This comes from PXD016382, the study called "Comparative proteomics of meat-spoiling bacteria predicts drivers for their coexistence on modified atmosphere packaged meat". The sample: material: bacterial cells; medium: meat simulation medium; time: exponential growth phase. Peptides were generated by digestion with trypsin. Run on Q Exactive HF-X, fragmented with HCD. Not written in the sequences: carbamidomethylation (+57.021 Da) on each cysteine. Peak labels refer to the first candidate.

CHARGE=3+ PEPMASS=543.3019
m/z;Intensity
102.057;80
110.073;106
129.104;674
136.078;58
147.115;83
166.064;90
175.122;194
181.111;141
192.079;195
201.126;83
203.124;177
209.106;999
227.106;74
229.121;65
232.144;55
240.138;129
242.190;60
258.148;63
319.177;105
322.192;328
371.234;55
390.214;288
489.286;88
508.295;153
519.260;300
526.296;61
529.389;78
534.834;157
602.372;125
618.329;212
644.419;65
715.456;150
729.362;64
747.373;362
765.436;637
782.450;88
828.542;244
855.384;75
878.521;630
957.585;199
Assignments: {"102.057": "immonium E", "175.122": "y1", "232.144": "y2", "242.190": "b2", "319.177": "y3", "390.214": "y4", "519.260": "y5", "618.329": "y6", "729.362": "y7-H2O", "747.373": "y7", "782.450": "b7"}
Candidates:
* IKPEVNTVEVEASGR [98%]
Modified residues: none; Chemical formula: C69H118N20O25; Mass error: +16.1 ppm; Explained intensity: 23%; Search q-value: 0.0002; Source protein: Phosphate propanoyltransferase (BTBSAS_20037, A0A1D2KHY3); Precursor neutral mass: 1626.884 Da; Order not shown by the fragments: I1-K2, P3-T7
Likely also present: AHIYLVNTR, charge 2, m/z 543.82; its peaks: b2 209.106, b3 322.192, y4 489.286, y5 602.372, y6 765.436, y7 878.521